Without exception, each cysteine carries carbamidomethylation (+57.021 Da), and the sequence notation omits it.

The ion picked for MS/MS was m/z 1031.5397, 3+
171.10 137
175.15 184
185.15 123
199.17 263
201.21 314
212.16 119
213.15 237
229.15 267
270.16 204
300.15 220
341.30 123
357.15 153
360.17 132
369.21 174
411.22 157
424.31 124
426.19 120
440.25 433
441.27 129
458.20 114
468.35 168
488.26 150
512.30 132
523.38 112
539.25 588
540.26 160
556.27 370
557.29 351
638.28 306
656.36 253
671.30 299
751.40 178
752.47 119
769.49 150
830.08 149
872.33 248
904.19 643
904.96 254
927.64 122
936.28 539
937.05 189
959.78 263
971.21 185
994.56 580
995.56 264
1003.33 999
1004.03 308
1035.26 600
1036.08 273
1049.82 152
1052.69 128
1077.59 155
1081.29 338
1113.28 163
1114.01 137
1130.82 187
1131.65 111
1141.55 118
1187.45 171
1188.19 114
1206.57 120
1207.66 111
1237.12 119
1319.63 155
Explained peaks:
  175.15 y1
  556.27 y4
  671.30 y5
  994.56 y8
  1141.55 y9
  830.08 y13(2+)
  936.28 y15(2+)
  1035.26 y17(2+)
  1113.28 y19(2+)
  229.15 b2
  300.15 b3
  357.15 b4
  458.20 b5
  656.36 b7
  769.49 b8
  1319.63 b14
  440.25 b5-H2O
  638.28 b7-H2O
  751.40 b8-H2O
  201.21 a2
  539.25 b6-H2O or y4-NH3
  441.27 b5-H2O M+1
  995.56 y8 M+1
Call: DLAGTVVLVGVPTPDM(+15.99)KLEM(+15.99)PLIDFFSR
Probability: 99%
Modifications: oxidation on M16 and oxidation on M20 | Chemical formula: C140H226N32O42S2 | Monoisotopic mass: 3091.5974 Da | Share of listed intensity explained: 44% | Backbone bonds with an ion: 16 of 27 | Source protein: Zinc-dependent alcohol dehydrogenase AdhE2 (adhE2, I7GBX4) | Protein's organism: Mycolicibacterium smegmatis | Order not fixed by the main ion series: D1-L2, G10-V11, P12-T13, M16-E19, P21-I23, F25-S27

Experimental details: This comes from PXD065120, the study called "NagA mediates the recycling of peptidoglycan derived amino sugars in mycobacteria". The sample is from Mycolicibacterium smegmatis. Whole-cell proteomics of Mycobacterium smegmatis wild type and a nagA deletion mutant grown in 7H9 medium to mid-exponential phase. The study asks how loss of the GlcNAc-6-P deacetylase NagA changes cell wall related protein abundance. Sample details: material: whole cells; medium: Middlebrook 7H9; time: mid-exponential phase (OD600 0.8); genotype: nagA deletion mutant. Proteolysis was carried out with trypsin. Measured on Orbitrap Fusion. Fragment masses are of low resolution, good to about 0.5 m/z.